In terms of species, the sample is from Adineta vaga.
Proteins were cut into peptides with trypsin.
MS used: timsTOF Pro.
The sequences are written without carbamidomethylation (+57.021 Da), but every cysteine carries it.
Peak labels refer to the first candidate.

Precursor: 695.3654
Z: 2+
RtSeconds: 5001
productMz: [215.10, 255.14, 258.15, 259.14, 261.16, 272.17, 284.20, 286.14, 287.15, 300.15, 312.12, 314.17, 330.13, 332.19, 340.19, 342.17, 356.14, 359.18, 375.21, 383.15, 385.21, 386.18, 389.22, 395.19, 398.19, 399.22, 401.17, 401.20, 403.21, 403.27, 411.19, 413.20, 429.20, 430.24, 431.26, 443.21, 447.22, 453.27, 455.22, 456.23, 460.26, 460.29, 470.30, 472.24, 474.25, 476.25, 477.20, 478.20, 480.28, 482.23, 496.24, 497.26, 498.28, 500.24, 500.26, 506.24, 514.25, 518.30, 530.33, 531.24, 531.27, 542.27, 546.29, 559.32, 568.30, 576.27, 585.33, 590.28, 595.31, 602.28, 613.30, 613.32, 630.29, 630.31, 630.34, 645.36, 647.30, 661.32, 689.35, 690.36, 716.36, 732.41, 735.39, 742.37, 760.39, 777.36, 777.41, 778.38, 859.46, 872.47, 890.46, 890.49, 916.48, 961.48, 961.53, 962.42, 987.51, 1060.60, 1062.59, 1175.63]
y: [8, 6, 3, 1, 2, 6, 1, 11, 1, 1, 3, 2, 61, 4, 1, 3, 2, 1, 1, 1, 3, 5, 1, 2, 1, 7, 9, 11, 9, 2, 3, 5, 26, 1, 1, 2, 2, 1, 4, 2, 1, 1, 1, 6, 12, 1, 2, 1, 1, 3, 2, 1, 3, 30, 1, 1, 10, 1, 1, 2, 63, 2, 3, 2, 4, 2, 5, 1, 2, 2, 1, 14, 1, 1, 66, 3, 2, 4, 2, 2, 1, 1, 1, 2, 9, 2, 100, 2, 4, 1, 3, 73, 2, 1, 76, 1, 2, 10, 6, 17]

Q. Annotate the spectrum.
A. y2 +PR at 272.17; y3 +M at 403.21; y4 +A at 474.25; y5 +G at 531.27; y6 +V at 630.34; y7 +F at 777.41; y8 +L at 890.49; y9 +A at 961.53; y10 +V at 1060.60; y11 +D at 1175.63; b2 +DV at 215.10; b3 +D at 330.13; b4 +V at 429.20; b5 +A at 500.24; b6 +L at 613.32; b7 +F at 760.39; b8 +V at 859.46; b9 +G at 916.48; b10 +A at 987.51; y2-NH3 at 255.14; y3-NH3 at 386.18; y5-NH3 at 514.25; b3-H2O at 312.12; b4-H2O at 411.19; b5-H2O at 482.23; b6-H2O at 595.31; b7-H2O at 742.37; a4 at 401.20; a5 at 472.24; a6 at 585.33; int. LF at 261.16; int. VAL at 284.20; int. DVA at 286.14; int. VDV at 314.17; int. ALF at 332.19; int. VGAM at 359.18; int. VDVA at 385.21; int. DVAL at 399.22; int. VALF at 431.26

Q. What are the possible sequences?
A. DVDVALFVGAMPR
Confidence: 0.99

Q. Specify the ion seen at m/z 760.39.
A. You are looking at b7 at m/z 760.39, which corresponds to the first 7 residues (DVDVALF), charge 1+.

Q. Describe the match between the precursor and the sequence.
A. We calculate m/z 695.3634, so the error is +2.9 ppm.